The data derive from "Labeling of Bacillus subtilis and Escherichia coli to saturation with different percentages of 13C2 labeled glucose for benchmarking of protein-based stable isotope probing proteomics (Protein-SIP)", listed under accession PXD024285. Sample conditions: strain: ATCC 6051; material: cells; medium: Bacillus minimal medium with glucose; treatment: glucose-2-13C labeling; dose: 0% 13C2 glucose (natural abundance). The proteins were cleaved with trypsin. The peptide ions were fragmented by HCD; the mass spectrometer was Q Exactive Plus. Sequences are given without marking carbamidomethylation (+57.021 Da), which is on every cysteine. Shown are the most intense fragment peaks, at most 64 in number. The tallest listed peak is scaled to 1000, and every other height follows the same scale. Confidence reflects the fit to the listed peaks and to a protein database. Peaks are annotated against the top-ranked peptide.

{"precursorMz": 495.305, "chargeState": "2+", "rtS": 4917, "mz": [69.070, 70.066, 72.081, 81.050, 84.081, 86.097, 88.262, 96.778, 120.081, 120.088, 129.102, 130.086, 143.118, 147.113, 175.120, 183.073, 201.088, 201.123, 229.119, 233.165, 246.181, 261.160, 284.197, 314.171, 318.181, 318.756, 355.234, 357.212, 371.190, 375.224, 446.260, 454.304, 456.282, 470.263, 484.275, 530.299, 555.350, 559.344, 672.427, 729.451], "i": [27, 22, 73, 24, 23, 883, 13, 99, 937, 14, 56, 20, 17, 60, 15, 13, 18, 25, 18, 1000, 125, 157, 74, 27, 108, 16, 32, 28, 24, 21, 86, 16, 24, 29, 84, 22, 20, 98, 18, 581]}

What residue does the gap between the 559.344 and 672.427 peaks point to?
Observed difference: 113.083. Matching residue: leucine or isoleucine (L/I). Residue mass: 113.084.

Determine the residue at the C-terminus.
Lysine, i.e. K.

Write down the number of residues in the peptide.
It contains 9 residues.

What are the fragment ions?
233.165 = a2, 120.081 = immonium F, 86.097 = immonium L/I, 729.451 = y7, 261.160 = b2, 246.181 = y2, 318.181 = b3, 559.344 = y5, 446.260 = y4, 284.197 = internal IGL, 72.081 = immonium V, 147.113 = y1, 129.102 = y1-H2O, 355.234 = internal GLIA, 357.212 = y3-H2O, 314.171 = internal IAE, 201.123 = internal EV-CO, 84.081 = immonium K-NH3, 375.224 = y3, 130.086 = y1-NH3, 229.119 = internal EV, 672.427 = y6, 201.088 = internal AE

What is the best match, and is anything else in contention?
FIGLIAEVK
How sure: almost certain, 99%